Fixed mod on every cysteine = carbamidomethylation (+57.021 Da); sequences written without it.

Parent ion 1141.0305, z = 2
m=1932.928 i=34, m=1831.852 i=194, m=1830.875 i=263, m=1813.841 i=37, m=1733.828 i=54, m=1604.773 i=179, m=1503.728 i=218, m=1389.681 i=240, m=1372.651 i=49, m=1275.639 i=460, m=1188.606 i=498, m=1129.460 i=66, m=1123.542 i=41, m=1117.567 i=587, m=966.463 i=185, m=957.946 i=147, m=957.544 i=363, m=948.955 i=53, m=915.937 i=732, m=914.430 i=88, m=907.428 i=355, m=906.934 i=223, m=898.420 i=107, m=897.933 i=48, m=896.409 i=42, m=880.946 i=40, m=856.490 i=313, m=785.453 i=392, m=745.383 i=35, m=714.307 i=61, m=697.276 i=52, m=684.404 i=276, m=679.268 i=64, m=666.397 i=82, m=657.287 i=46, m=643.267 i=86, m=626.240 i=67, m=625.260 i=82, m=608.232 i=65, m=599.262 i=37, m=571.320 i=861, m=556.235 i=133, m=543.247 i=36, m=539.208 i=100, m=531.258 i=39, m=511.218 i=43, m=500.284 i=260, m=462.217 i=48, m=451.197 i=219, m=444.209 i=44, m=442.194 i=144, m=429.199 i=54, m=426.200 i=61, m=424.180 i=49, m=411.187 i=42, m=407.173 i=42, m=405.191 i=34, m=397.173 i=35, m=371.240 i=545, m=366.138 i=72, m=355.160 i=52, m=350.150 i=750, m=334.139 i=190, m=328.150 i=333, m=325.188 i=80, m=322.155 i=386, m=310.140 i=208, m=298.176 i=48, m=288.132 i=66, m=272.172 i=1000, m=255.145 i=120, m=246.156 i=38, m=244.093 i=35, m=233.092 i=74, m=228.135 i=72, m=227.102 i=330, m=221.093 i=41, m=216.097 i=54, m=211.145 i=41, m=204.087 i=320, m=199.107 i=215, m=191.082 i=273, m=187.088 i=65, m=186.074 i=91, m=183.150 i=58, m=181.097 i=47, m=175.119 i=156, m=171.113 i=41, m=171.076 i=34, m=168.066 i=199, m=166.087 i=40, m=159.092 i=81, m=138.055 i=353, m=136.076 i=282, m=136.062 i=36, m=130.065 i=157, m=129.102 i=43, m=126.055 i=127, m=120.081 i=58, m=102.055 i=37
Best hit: YWTPETNNSACTATIAEVPR - 99%
Mods: only the fixed ones
Intensity explained: 73%
Cleavages seen: 18 of 19
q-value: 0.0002
Protein match: Eukaryotic translation initiation factor 3 subunit B (PRT1, P06103)
Location: 405-424
Species: Saccharomyces cerevisiae
Precursor neutral mass: 2280.046 Da
Peptide ends: one end was not made by the enzyme
Order not fixed by the main ion series: Y1-W2
Peak labels:
ion	m/z
immonium E	102.055
immonium Y	136.076
immonium W	159.092
int(TP-CO)	171.113
y1	175.119
int(TP-H2O)	181.097
int(TP)	199.107
int(TN)	216.097
int(PE)	227.102
y2-NH3	255.145
y2	272.172
int(WT)	288.132
int(TPE-H2O)	310.140
a2	322.155
int(TPE)	328.150
b2	350.150
y3	371.240
int(TPET)	429.199
int(PETN)	442.194
b3	451.197
y4	500.284
int(PETNN)	556.235
y5	571.320
int(PETNNS)	643.267
y6-H2O	666.397
y6	684.404
y7	785.453
y8	856.490
y17-H2O 2+	906.934
y17-NH3 2+	907.428
y17 2+	915.937
y9	957.544
y18-NH3 2+	957.946
y18 2+	966.463
y10	1117.567
y11	1188.606
y12	1275.639
y13-NH3	1372.651
y13	1389.681
y14	1503.728
y15	1604.773
y16	1733.828
y17-NH3	1813.841
y17	1830.875

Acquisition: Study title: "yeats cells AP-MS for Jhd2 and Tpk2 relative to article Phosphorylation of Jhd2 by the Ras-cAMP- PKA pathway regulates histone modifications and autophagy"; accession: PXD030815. The sample originates from Saccharomyces cerevisiae. Proteins were digested with trypsin. Fragment spectra were generated by HCD and measured on Q Exactive HF.